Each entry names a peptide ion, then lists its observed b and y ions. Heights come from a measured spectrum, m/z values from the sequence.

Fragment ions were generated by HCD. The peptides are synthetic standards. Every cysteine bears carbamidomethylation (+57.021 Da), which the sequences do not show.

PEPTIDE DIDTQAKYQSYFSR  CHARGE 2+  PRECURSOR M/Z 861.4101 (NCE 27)
175.119	12	y1
229.118	20	b2
262.151	9	y2
344.145	23	b3
409.219	13	y3
445.193	26	b4
539.769	5	y8++
572.283	14	y4
573.251	14	b5
575.288	6	y9++
639.317	15	y10++
644.289	33	b6
659.315	29	y5
689.841	100	y11++
747.355	72	y12++
772.384	5	b7
787.373	39	y6
803.897	52	y13++
935.447	18	b8
950.437	98	y7
1063.505	9	b9
1078.532	57	y8
1149.569	62	y9
1277.627	18	y10
1313.601	3	b11
1378.675	7	y11
1460.669	2	b12
1493.702	9	y12
1547.701	2	b13

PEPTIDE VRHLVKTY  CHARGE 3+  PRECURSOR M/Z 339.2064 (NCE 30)
182.081	43	y1
197.121	26	b3++
253.664	9	b4++
256.177	63	b2
283.129	21	y2
303.198	3	b5++
312.192	3	y5++
367.245	7	b6++
380.721	4	y6++
393.236	100	b3
411.224	25	y3
417.769	12	b7++
458.772	4	y7++
506.320	62	b4
510.292	14	y4
605.388	71	b5
733.483	7	b6

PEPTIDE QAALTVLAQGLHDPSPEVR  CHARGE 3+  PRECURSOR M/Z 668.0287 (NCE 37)
175.119	8	y1
200.103	10	b2
271.140	10	b3
274.187	17	y2
468.730	5	y8++
500.283	5	y4
553.783	3	y10++
617.812	1	y11++
653.331	7	y12++
684.367	100	y6
709.873	11	y13++
759.407	5	y14++
799.394	12	y7
809.931	6	y15++
936.453	13	y8
1049.537	3	y9
1106.559	13	y10
1234.617	5	y11
1305.655	8	y12
1418.739	4	y13

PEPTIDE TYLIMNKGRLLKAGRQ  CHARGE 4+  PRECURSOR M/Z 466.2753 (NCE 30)
147.076	44	y1
265.118	18	b2
280.169	2	y5++
360.199	3	y3
376.244	1	y10+++
378.202	4	b3
414.258	5	y11+++
431.236	7	y4
457.938	28	y12+++
495.633	49	y13+++
499.815	12	y9++
533.328	100	y14+++
559.331	7	y5
563.862	9	y10++
587.682	26	y15+++
620.883	32	y11++
686.404	75	y12++
742.946	21	y13++
799.488	2	y14++

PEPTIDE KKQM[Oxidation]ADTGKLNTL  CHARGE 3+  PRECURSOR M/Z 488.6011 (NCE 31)
129.102	70	b2++
132.102	100	y1
233.150	70	y2
302.168	22	b5++
359.681	96	b6++
373.724	8	y7++
385.256	15	b3
410.205	10	b7++
438.716	11	b8++
502.763	26	b9++
559.305	33	b10++
616.327	66	b11++
645.393	58	y6
666.851	69	b12++
668.350	30	y12++
718.355	22	b6
746.441	75	y7
861.468	23	y8
876.424	18	b8

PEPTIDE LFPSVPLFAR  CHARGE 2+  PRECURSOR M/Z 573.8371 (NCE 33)
175.119	2	y1
261.160	9	b2
302.184	7	y5++
351.719	3	y6++
393.224	2	y3
443.761	38	y8++
506.309	3	y4
517.295	2	y9++
603.361	100	y5
702.430	12	y6
789.462	22	y7
886.515	62	y8

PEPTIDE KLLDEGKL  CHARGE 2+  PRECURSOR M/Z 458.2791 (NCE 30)
132.102	24	y1
242.186	17	b2
260.197	17	y2
317.218	29	y3
355.270	17	b3
392.732	7	b7++
446.261	32	y4
470.297	29	b4
561.288	34	y5
599.340	15	b5
656.361	41	b6
674.372	100	y6
784.456	27	b7
787.456	68	y7

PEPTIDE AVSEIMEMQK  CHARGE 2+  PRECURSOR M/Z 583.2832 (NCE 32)
147.113	14	y1
171.113	45	b2
258.145	20	b3
275.171	13	y2
387.187	7	b4
390.193	3	y6++
406.212	25	y3
500.271	2	b5
535.254	22	y4
666.295	50	y5
779.379	46	y6
908.422	17	y7
995.454	100	y8
1094.522	2	y9

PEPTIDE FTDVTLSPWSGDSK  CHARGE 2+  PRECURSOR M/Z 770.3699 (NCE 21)
147.113	2	y1
234.145	6	y2
249.123	20	b2
349.172	1	y3
364.150	32	b3
406.193	6	y4
463.219	31	b4
493.225	10	y5
539.264	1	y10++
564.266	19	b5
646.312	3	y12++
677.350	26	b6
679.305	5	y6
696.836	3	y13++
764.383	17	b7
776.357	79	y7
863.389	100	y8
976.473	45	y9
1047.515	3	b9
1077.521	80	y10
1176.589	9	y11
1291.616	23	y12
1306.595	2	b12
1392.664	2	y13
1393.627	2	b13

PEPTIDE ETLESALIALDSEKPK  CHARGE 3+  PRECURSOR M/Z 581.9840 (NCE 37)
147.113	5	y1
231.098	12	b2
244.166	42	y2
294.671	2	y5++
344.182	5	b3
352.185	3	y6++
372.261	27	y3
408.727	7	y7++
444.245	10	y8++
473.224	1	b4
500.787	10	y9++
501.303	10	y4
557.329	8	y10++
588.335	40	y5
592.848	4	y11++
631.293	7	b6
636.364	8	y12++
700.885	4	y13++
703.362	63	y6
744.377	5	b7
757.427	5	y14++
816.446	51	y7
887.483	100	y8
1000.567	39	y9
1113.651	9	y10
1184.688	3	y11
1271.721	4	y12

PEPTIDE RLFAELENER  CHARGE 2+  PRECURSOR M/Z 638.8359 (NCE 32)
175.119	100	y1
270.192	8	b2
304.162	8	y2
417.261	9	b3
418.204	39	y3
488.298	11	b4
547.247	6	y4
551.780	4	b9++
617.341	62	b5
660.331	46	y5
730.425	29	b6
789.374	11	y6
859.467	63	b7
973.510	22	b8
1007.479	47	y8
1102.553	41	b9
1120.563	69	y9

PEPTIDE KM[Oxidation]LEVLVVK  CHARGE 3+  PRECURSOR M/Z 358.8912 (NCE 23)
147.113	59	y1
173.128	12	y3++
229.670	21	y4++
246.181	60	y2
259.636	7	b4++
276.138	6	b2
279.205	4	y5++
345.250	91	y3
389.222	26	b3
458.334	85	y4
518.264	82	b4
557.402	23	y5
617.333	100	b5
730.417	15	b6

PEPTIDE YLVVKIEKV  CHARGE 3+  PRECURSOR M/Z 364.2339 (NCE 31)
118.086	26	y1
246.181	48	y2
277.155	25	b2
308.705	20	y5++
358.239	26	y6++
358.739	12	b6++
375.224	26	y3
376.223	8	b3
407.773	18	y7++
488.308	39	y4
616.403	100	y5
715.471	66	y6
716.471	25	b6